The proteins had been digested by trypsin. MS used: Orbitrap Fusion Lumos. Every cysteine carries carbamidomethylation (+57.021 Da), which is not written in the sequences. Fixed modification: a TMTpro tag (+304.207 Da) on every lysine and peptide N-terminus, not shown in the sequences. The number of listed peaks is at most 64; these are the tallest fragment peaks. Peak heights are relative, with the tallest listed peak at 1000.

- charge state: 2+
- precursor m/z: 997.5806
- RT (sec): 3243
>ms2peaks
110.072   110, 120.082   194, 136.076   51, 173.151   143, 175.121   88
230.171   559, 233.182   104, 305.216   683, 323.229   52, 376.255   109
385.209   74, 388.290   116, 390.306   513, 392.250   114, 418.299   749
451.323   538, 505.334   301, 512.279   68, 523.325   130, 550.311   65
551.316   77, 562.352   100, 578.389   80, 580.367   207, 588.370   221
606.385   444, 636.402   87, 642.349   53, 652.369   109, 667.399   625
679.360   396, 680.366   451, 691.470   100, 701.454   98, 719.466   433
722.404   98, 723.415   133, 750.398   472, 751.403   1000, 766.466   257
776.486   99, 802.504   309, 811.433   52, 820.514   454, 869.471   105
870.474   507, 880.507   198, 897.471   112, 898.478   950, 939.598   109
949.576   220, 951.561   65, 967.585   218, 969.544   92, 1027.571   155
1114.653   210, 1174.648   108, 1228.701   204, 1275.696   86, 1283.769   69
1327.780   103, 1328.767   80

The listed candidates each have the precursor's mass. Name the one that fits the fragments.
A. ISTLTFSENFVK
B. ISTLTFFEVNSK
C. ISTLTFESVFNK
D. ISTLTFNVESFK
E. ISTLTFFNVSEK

Answer: E

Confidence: 99%
Ion assignments:
- F immonium, 120.082
- tag ion, 305.216
- a(1), 390.306
- b(1), 418.299
- y(1), 451.323
- b(2), 505.334
- y(2)-H2O, 562.352
- a(3), 578.389
- y(2), 580.367
- b(3)-H2O, 588.370
- b(3), 606.385
- y(3), 667.399
- a(4), 691.470
- b(4)-H2O, 701.454
- b(4), 719.466
- y(4), 766.466
- b(5)-H2O, 802.504
- b(5), 820.514
- y(5), 880.507
- b(6)-H2O, 949.576
- b(6), 967.585
- y(6), 1027.571
- b(7), 1114.653
- y(7), 1174.648
- b(8), 1228.701
- y(8), 1275.696